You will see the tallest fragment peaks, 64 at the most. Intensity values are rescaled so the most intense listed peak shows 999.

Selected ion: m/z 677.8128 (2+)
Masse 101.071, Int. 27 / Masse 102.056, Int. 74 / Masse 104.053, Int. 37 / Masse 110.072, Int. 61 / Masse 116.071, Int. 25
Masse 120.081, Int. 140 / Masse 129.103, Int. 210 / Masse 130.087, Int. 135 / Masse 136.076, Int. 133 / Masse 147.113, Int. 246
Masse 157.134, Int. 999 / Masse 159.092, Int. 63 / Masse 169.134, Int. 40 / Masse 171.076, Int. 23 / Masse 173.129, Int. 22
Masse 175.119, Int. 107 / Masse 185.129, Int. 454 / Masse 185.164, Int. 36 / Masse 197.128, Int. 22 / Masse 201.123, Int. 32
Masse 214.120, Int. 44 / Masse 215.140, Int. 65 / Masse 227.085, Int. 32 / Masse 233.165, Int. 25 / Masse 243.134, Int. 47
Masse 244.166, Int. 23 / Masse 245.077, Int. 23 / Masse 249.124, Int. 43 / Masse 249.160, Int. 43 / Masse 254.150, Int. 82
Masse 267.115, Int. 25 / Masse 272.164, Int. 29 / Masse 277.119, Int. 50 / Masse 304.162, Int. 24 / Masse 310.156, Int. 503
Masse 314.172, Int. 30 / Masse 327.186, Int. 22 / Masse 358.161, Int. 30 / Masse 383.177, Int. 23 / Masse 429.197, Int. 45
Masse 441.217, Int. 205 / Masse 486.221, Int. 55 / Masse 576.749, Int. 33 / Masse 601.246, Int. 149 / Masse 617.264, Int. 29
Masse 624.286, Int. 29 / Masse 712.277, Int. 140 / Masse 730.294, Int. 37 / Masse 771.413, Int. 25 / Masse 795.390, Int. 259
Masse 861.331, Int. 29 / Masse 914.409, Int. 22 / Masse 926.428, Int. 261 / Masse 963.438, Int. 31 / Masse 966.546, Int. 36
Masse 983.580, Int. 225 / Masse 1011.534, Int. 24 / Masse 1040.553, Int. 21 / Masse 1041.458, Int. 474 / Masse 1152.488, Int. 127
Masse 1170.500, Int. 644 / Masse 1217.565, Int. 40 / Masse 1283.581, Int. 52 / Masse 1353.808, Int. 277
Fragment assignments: 102.056 -> immonium E, 104.053 -> immonium M, 129.103 -> y1-18, 130.087 -> y1-17, 136.076 -> immonium Y, 147.113 -> y1, 157.134 -> a2, 185.129 -> b2, 215.140 -> int(LE-28), 243.134 -> int(LE), 245.077 -> int(ED), 314.172 -> b3, 358.161 -> int(LED), 429.197 -> b4, 441.217 -> y3, 486.221 -> int(MK[Biotin]), 576.749 -> y7-18^2, 601.246 -> int(DMK[Biotin]), 617.264 -> int(MK[Biotin]M), 730.294 -> int(EDMK[Biotin]), 795.390 -> y4, 914.409 -> b6, 926.428 -> y5, 1041.458 -> y6, 1152.488 -> y7-18, 1170.500 -> y7, 1283.581 -> y8
First choice: ALEDMK[Biotin]MYK
Assignment confidence: 90%
Modified residues: biotinylation on K6
Calculated mass: 1353.6131 Da
Precursor mass error: -1.5 ppm
Share of listed intensity explained: 67%
Protein: Protein FAM184A/B N-terminal domain-containing protein (Tb09.211.1230, Q38E32)
Position in protein: 945-953
Measured neutral mass: 1353.611 Da

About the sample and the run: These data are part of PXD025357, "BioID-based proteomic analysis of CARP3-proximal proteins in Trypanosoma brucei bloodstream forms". The sample analysed here came from Trypanosoma brucei. Proteins were digested with trypsin. Acquisition was done on Q Exactive. Processing: isotope clusters collapsed and converted to charge 1; other peaks left as measured.